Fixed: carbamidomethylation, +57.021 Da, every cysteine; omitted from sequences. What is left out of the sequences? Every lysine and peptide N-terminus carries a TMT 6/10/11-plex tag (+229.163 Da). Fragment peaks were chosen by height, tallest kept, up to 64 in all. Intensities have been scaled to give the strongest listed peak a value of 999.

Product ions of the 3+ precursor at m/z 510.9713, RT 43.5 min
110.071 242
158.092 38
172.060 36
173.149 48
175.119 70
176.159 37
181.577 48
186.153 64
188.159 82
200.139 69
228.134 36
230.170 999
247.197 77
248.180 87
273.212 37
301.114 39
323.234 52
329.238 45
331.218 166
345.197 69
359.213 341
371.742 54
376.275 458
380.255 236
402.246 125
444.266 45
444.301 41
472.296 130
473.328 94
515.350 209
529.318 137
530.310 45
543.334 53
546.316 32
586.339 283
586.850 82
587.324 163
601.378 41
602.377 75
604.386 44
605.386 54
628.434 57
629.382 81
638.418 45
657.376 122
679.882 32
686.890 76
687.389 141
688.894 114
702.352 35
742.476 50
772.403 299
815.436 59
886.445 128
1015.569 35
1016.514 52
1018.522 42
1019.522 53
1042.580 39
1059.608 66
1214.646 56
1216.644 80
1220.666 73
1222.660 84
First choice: ELGGADNIRK (0.99)
Molecular formula: C60[13C]8H117N17[15N]2O20
Theoretical neutral mass: 1529.8931 Da
Intensity explained: 61%
Organism: Mus musculus
Neutral mass: 1529.892 Da
Identified fragments: 376.275 [y1] | 323.234 [y3(2+)] | 380.255 [y4(2+)] | 1059.608 [y8] | 530.310 [y8(2+)] | 586.850 [y9(2+)] | 359.213 [b1] | 472.296 [b2] | 529.318 [b3] | 586.339 [b4] | 657.376 [b5] | 772.403 [b6] | 886.445 [b7] | 515.350 [y2-NH3] | 628.434 [y3-NH3] | 742.476 [y4-NH3] | 371.742 [y4-NH3(2+)] | 1042.580 [y8-NH3] | 331.218 [a1] | 444.301 [a2] | 629.382 [a5] | 200.139 [internal NI-CO] | 228.134 [internal NI] | 301.114 [internal ADN] | 230.170 [tag ion]

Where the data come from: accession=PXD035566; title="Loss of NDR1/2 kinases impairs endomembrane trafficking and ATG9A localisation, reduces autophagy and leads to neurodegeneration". The sample derives from Mus musculus. The study asks how loss of the kinases NDR1 and NDR2 in neurons affects brain proteostasis, endocytosis and autophagy. Hippocampi from five neuron-specific Ndr1/2 double knockout mice and five control littermates at postnatal day 20 were TMT 10-plex labelled and analysed for total proteome and phosphoproteome. Only two runs are deposited: one high-pH fraction of the total proteome acquired with two fragmentation methods. The sample: strain: C57BL/6J background; material: hippocampus; time: postnatal day 20; extract: total proteome (phospho-enrichment flow-through), high-pH reversed-phase fraction; tmt mix: 5 control and 5 Ndr1/2 double knockout hippocampi; fraction: high-pH fraction 4. The sample was digested using trypsin. Spectra were acquired by HCD fragmentation; the instrument was Orbitrap Eclipse.